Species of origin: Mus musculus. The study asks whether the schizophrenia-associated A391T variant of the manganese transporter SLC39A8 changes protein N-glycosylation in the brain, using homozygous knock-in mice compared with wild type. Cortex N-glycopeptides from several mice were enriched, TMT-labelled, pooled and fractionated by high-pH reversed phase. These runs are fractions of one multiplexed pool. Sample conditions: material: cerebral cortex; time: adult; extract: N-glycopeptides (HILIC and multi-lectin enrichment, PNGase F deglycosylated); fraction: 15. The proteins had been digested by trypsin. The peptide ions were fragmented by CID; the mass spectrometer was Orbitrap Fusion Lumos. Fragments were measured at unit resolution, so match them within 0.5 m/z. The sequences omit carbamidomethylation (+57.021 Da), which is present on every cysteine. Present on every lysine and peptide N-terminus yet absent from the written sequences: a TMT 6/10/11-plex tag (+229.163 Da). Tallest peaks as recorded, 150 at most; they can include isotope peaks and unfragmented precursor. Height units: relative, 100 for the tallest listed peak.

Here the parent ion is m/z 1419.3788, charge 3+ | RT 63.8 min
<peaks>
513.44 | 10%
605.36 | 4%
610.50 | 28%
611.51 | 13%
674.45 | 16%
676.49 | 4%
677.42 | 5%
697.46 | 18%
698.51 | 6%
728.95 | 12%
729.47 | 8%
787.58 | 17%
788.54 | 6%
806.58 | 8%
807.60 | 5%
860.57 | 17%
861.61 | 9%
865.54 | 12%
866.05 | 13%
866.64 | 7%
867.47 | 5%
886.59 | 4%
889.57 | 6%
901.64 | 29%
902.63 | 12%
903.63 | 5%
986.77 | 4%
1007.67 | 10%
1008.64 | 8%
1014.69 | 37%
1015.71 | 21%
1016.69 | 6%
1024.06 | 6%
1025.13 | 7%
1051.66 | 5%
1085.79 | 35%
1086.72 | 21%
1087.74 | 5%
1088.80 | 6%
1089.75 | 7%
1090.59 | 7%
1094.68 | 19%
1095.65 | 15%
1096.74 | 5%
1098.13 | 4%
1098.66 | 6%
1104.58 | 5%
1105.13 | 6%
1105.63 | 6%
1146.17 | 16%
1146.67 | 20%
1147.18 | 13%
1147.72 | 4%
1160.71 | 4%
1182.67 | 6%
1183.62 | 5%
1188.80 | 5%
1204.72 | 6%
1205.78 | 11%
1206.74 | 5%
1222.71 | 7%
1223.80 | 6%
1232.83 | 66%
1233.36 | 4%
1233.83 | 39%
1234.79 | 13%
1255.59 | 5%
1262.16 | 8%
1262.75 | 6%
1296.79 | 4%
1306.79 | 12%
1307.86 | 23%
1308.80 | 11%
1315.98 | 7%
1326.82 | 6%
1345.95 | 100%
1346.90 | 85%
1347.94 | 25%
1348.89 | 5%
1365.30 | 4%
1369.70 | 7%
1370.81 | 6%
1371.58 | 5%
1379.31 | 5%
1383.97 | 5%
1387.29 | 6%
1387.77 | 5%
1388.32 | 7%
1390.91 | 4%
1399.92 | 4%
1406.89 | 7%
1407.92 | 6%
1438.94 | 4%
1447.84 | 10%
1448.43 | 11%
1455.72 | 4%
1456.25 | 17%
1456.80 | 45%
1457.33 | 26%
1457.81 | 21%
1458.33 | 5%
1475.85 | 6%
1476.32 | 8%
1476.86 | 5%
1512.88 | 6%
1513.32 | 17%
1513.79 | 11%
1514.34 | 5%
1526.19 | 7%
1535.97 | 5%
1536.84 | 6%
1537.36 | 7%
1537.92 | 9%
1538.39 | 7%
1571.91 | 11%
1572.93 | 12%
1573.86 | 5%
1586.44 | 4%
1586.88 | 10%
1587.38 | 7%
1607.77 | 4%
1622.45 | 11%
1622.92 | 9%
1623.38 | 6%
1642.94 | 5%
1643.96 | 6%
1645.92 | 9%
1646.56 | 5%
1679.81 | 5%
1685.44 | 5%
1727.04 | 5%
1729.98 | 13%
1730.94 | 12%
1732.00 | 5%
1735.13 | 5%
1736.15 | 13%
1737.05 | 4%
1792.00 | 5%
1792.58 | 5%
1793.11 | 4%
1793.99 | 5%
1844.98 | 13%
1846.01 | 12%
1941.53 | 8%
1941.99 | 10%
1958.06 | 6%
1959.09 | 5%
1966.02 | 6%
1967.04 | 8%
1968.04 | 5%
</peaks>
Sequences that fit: {"TLTEINIAFLPYESQVYSLDSADSFQSFYSPHK": "near certain"}
Monoisotopic mass: 4255.1407 Da; Precursor mass error: -6.1 ppm; Explained intensity: 52%; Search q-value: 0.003; Source protein: Syntaxin-binding protein 1 (Stxbp1, O08599); Position in protein: 129-161; Protein's organism: Mus musculus; Observed mass: 4255.115 Da; Order taken from the database: T1-E4, P11-E13, S14-V16, Y17-S18, S24-F25, H32-K33
Peak identities: 513.44 [y2]; 610.50 [y3]; 697.46 [y4]; 860.57 [y5]; 1007.67 [y6]; 1094.68 [y7]; 1222.71 [y8]; 1456.80 [y10]; 728.95 [y10++]; 1571.91 [y11]; 1642.94 [y12]; 1729.98 [y13]; 865.54 [y13++]; 1844.98 [y14]; 1958.06 [y15]; 1104.58 [y17++]; 1456.25 [y23++]; 1512.88 [y24++]; 1586.44 [y25++]; 1792.00 [y29++]; 674.45 [b4]; 787.58 [b5]; 901.64 [b6]; 1014.69 [b7]; 1085.79 [b8]; 1232.83 [b9]; 1345.95 [b10]; 1735.13 [b13]; 1025.13 [b16++]; 1307.86 [b21++]; 1205.78 [y8-NH3]; 611.51 [y3 isotope]; 698.51 [y4 isotope]; 788.54 [b5 isotope]; 861.61 [y5 isotope]; 902.63 [b6 isotope]; 1008.64 [y6 isotope]; 1015.71 [b7 isotope]; 1086.72 [b8 isotope]; 1095.65 [y7 isotope]; 1223.80 [y8 isotope]; 1346.90 [b10 isotope]; 1572.93 [y11 isotope]; 1643.96 [y12 isotope]; 1730.94 [y13 isotope]; 1846.01 [y14 isotope]; 1959.09 [y15 isotope]